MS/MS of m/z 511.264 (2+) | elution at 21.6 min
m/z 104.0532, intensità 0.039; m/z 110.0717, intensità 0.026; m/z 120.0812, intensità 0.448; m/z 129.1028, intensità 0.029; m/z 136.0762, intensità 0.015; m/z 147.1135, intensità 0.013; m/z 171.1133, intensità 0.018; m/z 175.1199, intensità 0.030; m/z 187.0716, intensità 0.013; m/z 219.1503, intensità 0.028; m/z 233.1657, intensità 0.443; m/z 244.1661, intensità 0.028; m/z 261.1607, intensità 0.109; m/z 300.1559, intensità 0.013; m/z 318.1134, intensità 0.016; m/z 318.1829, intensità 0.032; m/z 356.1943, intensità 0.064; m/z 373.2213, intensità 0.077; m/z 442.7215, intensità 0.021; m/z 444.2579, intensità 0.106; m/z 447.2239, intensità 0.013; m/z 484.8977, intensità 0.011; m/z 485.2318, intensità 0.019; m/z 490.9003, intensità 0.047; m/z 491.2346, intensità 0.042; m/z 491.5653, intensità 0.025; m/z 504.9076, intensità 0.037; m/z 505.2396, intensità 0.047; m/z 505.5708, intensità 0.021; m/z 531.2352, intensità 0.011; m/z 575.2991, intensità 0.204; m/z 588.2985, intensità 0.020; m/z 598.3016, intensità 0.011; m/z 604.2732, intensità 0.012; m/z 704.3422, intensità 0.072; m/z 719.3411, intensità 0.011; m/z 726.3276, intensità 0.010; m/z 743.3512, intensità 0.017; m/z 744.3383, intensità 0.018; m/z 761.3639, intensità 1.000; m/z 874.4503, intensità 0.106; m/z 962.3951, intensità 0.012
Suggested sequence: FLGEMAPTR
Chance of being right: 0.99
Alternatives: none
Formula: C45H72N12O13S; Calculated monoisotopic mass: 1020.5063 Da; Bond coverage: 7 of 8; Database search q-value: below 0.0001; Protein match: Small ribosomal subunit protein uS19 (rps19, Q6LX07); Residues: 131-139; Protein's organism: Methanococcus maripaludis; Order taken from the database: P7-T8
Peak labels: y(1) (175.1199); y(3) (373.2213); y(4) (444.2579); y(5) (575.2991); y(6) (704.3422); y(7) (761.3639); y(8) (874.4503); b(2) (261.1607); b(3) (318.1829); b(4) (447.2239); y(3)-NH3 (356.1943); y(7)-H2O (743.3512); y(7)-NH3 (744.3383); a(2) (233.1657); int. LG (171.1133); int. GE (187.0716); int. LGE (300.1559); int. GEM (318.1134); immonium M (104.0532); immonium F (120.0812)

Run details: The study's record names Nitratidesulfovibrio vulgaris str. Hildenborough and Methanococcus maripaludis S2. Experimental condition: material: whole cells; medium: CCMA medium, anaerobic, 37 °C; time: stationary phase. Digestion: trypsin. Mass spectrometer: Orbitrap Exploris 480. Fragmentation method: HCD.